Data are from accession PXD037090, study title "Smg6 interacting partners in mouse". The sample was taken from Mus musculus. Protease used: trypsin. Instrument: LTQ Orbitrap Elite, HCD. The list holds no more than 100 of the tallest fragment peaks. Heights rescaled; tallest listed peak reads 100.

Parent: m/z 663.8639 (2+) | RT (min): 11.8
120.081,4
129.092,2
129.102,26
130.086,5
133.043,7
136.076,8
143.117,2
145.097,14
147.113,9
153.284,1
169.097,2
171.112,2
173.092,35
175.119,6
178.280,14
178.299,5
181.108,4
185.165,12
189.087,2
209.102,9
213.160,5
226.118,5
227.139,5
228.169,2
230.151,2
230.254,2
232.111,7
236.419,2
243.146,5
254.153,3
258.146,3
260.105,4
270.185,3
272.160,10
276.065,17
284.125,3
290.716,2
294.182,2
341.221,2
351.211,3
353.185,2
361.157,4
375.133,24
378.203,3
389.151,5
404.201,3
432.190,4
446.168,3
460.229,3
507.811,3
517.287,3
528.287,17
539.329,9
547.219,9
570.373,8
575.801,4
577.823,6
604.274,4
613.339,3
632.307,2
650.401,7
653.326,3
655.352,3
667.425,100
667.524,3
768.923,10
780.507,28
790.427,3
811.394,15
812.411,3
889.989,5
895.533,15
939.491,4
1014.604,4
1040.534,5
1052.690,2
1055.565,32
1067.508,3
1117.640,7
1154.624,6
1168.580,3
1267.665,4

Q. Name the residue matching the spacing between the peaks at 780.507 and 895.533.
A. The gap comes to 115.026. The residue that fits is aspartate (D), residue mass 115.027.

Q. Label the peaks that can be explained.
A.
147.11 y1
570.37 y5
667.43 y6
780.51 y7
895.53 y8
1055.57 y9
528.29 y9^2
1154.62 y10
577.82 y10^2
613.34 y11^2
173.09 b2
272.16 b3
432.19 b4
547.22 b5
129.10 y1-H2O
130.09 y1-NH3
650.40 y6-NH3
254.15 b3-H2O
145.10 a2
655.35 p-NH3^2
143.12 int AV-CO
171.11 int AV
232.11 int VC(+57.02)-CO
260.11 int VC(+57.02)
276.07 int C(+57.02)D
351.21 int PPR
375.13 int VC(+57.02)D
389.15 int C(+57.02)DI
446.17 int AVC(+57.02)D
133.04 imm. C(cam)

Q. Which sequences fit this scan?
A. TAVC(+57.02)DIPPRGLK
Probability correct: 0.99

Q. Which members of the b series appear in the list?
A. b2, b3, b4 and b5.